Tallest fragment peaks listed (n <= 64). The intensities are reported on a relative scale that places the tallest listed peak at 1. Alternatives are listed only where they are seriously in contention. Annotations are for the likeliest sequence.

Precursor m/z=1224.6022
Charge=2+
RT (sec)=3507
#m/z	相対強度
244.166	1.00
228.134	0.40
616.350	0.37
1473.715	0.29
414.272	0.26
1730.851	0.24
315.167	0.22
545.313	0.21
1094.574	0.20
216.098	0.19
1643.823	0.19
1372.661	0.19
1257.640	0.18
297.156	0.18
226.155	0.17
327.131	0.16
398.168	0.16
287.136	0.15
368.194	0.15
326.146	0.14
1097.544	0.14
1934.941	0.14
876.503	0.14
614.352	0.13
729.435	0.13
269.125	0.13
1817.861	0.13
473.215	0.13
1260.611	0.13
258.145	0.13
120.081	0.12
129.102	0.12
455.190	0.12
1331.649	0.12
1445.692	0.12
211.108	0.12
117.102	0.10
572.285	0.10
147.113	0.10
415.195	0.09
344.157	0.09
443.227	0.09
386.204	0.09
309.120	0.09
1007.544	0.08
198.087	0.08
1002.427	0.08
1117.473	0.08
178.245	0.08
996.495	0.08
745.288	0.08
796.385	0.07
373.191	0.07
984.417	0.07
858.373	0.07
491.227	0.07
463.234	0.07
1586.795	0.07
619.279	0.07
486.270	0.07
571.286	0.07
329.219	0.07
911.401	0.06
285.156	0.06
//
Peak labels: 120.081 (Imm-F); 129.102 (y1-H2O); 147.113 (y1); 198.087 (internal-QS-H2O); 211.108 (b2-NH3); 216.098 (internal-QS); 226.155 (y2-H2O); 228.134 (b2); 244.166 (y2); 269.125 (internal-QSA-H2O); 287.136 (internal-QSA); 297.156 (b3-H2O); 315.167 (b3); 344.157 (internal-QSAG); 368.194 (b4-H2O); 373.191 (internal-IAMG); 386.204 (b4); 414.272 (y4); 443.227 (b5); 545.313 (y5); 571.286 (b7); 616.350 (y6); 729.435 (y7); 876.503 (y8); 1007.544 (y9); 1094.574 (y10); 1257.640 (y11); 1372.661 (y12); 1473.715 (y13); 1586.795 (y14); 1643.823 (y15); 1730.851 (y16); 1934.941 (y18)
Possible sequences:
1. VQSAGAGFSGLTDYSMFIAMGIPK (confidence 0.99)
Mods: none
Calculated monoisotopic mass: 2447.1865 Da
Error: +1.4 ppm
Explained intensity: 67%
Bonds covered: 21 of 23
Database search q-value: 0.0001
Order taken from the database: V1-Q2, G21-I22
Probable second peptide in the scan: SLGVQFGSDLNAYTSIEETVYR, 2+, precursor 1225.10. Ions: 258.145 (b3); 796.385 (y6); 1097.544 (y9); 1260.611 (y10); 1331.649 (y11); 1445.692 (y12); 1817.861 (y16)

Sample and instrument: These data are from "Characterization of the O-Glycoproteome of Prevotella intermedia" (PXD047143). The analysed material came from Prevotella intermedia ATCC 25611 = DSM 20706. Experimental condition: strain: ATCC 25611. Cleavage enzyme: trypsin. Instrument used: Orbitrap Fusion Lumos.